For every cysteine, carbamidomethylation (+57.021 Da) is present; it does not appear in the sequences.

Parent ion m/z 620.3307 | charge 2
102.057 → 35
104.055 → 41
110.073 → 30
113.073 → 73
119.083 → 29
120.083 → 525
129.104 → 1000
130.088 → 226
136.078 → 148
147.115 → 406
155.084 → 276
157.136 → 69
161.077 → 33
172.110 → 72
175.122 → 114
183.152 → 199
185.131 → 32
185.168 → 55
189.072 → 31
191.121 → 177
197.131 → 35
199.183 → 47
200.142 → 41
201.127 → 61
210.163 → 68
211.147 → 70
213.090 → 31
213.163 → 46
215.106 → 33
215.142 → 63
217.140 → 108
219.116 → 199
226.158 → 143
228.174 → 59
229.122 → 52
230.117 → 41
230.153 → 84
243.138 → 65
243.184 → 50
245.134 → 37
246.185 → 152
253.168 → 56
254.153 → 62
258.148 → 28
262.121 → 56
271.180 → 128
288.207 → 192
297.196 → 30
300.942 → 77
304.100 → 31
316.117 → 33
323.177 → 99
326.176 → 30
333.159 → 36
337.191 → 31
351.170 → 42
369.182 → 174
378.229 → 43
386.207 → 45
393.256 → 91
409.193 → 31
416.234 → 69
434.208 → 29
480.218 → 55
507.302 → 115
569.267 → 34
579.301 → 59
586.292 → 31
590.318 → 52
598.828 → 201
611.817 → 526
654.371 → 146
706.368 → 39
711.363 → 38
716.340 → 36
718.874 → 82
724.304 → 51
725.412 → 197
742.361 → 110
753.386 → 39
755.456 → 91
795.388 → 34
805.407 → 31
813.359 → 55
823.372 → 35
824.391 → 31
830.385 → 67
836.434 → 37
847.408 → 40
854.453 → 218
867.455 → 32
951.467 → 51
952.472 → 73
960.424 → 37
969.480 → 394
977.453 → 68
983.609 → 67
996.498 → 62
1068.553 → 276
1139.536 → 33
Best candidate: (carb)-KVDEAFNFVK
Probability correct: 0.90
Molecular formula: C57H86N14O17; Intensity explained: 58%; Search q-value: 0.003; Organism: Brochothrix thermosphacta
Ions assigned:
102.057 → imm E
120.083 → imm F
129.104 → y1-18
130.088 → y1-17
147.115 → y1
172.110 → b1
191.121 → int. AF-28
215.106 → int. VD
219.116 → int. AF
228.174 → y2-18
243.184 → a2
246.185 → y2
253.168 → b2-18
254.153 → b2-17
262.121 → int. FN
271.180 → b2
316.117 → int. DEA
333.159 → int. AFN
369.182 → b3-17
386.207 → b3
393.256 → y3
409.193 → int. FNF
507.302 → y4
569.267 → b5-17
586.292 → b5
611.817 → precursor-17(2+)
654.371 → y5
716.340 → b6-17
725.412 → y6
830.385 → b7-17
847.408 → b7
854.453 → y7
951.467 → y8-18
969.480 → y8
977.453 → b8-17
1068.553 → y9

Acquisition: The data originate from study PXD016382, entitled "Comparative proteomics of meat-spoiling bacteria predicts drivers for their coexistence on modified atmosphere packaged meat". The sample: material: bacterial cells; medium: meat simulation medium; time: exponential growth phase. The sample was digested using trypsin. Data were collected with HCD fragmentation on Q Exactive HF-X.